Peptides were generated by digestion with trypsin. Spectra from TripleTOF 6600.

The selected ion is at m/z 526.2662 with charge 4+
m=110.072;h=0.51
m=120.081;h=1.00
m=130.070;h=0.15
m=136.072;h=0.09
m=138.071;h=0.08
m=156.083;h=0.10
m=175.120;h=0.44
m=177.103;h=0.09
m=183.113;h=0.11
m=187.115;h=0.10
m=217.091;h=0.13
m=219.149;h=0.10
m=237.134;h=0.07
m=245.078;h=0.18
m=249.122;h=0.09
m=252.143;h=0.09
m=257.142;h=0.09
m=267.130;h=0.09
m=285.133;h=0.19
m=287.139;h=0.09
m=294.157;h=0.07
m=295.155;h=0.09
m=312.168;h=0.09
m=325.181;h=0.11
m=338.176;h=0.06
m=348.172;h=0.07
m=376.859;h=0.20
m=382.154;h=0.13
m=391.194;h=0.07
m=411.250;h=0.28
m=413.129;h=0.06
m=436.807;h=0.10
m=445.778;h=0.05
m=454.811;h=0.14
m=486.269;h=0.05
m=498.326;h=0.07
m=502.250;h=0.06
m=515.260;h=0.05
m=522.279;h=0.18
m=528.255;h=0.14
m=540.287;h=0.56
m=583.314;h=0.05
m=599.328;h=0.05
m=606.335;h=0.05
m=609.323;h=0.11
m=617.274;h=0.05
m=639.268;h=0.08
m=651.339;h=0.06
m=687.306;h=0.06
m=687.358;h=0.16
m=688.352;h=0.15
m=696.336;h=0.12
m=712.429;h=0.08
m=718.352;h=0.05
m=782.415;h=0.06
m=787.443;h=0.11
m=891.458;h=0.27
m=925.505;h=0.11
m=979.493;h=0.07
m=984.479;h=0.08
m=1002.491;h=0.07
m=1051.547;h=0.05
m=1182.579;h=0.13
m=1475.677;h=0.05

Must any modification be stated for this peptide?
No reportable modification.

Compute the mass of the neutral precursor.
2101.036 Da, from (m/z − 1.00728) × 4.

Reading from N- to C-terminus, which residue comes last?
Arginine, i.e. R.

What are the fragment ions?
imm H	110.072
imm F	120.081
y1	175.120
int. VH	237.134
int. DE	245.078
a2	257.142
b2	285.133
y2-NH3	295.155
b3-H2O	382.154
y3	411.250
y4-H2O	522.279
b4	528.255
y4	540.287
b5-H2O	609.323
y5	687.358
y7	891.458
b8	984.479
y8-NH3	1002.491

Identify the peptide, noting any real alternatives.
HFDKVIDEVQGFFEVHR
Assignment confidence: 99%

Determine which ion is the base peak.
m/z 120.081 is labelled imm F, which refers to the immonium ion of phenylalanine.

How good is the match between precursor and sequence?
Calculated m/z: 526.2668; error: -1.2 ppm.